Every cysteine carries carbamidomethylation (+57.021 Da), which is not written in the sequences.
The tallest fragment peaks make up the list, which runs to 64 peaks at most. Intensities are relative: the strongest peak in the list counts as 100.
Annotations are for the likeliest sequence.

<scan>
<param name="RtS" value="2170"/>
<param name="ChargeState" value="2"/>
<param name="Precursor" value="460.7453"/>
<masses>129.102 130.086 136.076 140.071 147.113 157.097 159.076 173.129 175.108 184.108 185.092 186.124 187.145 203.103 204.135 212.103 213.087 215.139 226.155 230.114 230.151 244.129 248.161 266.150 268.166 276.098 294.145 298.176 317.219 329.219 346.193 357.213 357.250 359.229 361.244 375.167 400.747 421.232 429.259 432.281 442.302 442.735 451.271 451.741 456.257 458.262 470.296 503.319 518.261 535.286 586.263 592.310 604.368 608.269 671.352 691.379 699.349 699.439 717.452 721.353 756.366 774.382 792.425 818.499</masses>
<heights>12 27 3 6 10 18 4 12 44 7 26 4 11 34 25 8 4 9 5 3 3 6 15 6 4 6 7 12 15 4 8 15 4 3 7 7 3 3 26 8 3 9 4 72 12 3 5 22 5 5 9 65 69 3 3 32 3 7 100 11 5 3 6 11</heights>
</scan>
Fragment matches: y1-18 at 129.102, y1-17 at 130.086, y1 at 147.113, y2-18 at 186.124, y2 at 204.135, b2-18 at 212.103, b2-17 at 213.087, b2 at 230.114, y3 at 317.219, y6(2+) at 346.193, internal VGW[Dioxidation] at 375.167, precursor-18(2+) at 451.741, y4-17 at 518.261, y4 at 535.286, b5-18 at 586.263, y5 at 592.310, y6 at 691.379, b6-18 at 699.349, b7-18 at 756.366, b7 at 774.382, y7 at 792.425
Possible peptides:
#1 QTVGW[Dioxidation]IGK - good
Molecular formula: C41H65N11O13; Calculated mass: 919.4763 Da; Precursor error: -0.3 ppm; Explained intensity: 36%; Bonds covered: 7 of 7; Source protein: Serine hydroxymethyltransferase (glyA, Q3ZZG3); Location: 376-383; Precursor neutral mass: 919.476 Da

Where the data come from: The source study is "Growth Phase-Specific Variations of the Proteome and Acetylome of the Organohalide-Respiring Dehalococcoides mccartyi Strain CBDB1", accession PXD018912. In terms of species, the sample is from Dehalococcoides mccartyi CBDB1. Experimental condition: strain: CBDB1; material: cells; medium: carbonate-buffered synthetic medium with acetate, hydrogen and 1,2,3-trichlorobenzene. Proteolysis was carried out with trypsin.